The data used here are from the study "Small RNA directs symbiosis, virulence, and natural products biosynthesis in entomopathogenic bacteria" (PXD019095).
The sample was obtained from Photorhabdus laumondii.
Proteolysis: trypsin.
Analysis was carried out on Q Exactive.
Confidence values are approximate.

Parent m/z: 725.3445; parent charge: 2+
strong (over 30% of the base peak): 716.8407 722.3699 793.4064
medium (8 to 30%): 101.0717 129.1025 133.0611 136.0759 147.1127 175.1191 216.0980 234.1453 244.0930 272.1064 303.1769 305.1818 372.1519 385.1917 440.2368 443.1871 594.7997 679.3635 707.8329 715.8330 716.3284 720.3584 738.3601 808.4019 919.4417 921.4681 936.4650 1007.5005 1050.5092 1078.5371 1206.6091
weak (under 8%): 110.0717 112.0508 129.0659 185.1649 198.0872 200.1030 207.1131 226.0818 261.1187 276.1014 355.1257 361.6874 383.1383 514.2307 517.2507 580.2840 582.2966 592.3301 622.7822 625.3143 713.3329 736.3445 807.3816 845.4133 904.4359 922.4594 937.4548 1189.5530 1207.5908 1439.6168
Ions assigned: 147.1127 -> y1 +K, 234.1453 -> y2 +S, 305.1818 -> y3 +A, 592.3301 -> y6 +SSL, 679.3635 -> y7 +S, 808.4019 -> y8 +E, 936.4650 -> y9 +Q, 1007.5005 -> y10 +A, 1078.5371 -> y11 +A, 244.0930 -> b2 +DQ, 372.1519 -> b3 +Q, 443.1871 -> b4 +A, 514.2307 -> b5 +A, 129.1025 -> y1-H2O, 919.4417 -> y9-NH3, 594.7997 -> y12-H2O++, 226.0818 -> b2-H2O, 355.1257 -> b3-NH3, 216.0980 -> a2, 101.0717 -> Q immonium, 937.4548 -> y9 isotope
Suggested sequence: DQQAAQESSSLASK, 0.99
Modifications: none
Formula: C57H96N18O26
Precursor error: +0.1 ppm
Cleavages seen: 10 of 13
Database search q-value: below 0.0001
From protein: Alanine--tRNA ligase (alaS, Q7N7A5)
Position in protein: 752-765
Taxon: Photorhabdus laumondii
Observed mass: 1448.674 Da